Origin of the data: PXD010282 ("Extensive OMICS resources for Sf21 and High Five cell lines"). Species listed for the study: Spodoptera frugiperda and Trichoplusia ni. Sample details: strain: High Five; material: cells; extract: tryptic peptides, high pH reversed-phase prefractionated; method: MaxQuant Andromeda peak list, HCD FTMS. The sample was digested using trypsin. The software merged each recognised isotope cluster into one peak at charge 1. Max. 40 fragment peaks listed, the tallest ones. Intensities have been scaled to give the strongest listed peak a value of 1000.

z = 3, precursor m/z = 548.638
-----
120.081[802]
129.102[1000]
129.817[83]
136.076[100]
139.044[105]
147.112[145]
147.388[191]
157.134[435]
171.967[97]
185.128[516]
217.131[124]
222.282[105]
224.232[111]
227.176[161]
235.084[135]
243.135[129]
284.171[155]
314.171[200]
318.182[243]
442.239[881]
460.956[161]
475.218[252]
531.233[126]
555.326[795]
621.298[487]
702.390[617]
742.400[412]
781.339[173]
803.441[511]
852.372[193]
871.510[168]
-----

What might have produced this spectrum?
* LKIEEEVTFLGTHK | 0.98

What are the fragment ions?
y1 at 147.112 | y2 at 284.171 | y4 at 442.239 | y5 at 555.326 | y6 at 702.390 | y7 at 803.441 | b6 at 742.400 | y1-H2O at 129.102 | internal IE at 243.135 | internal FLG at 318.182 | imm. F at 120.081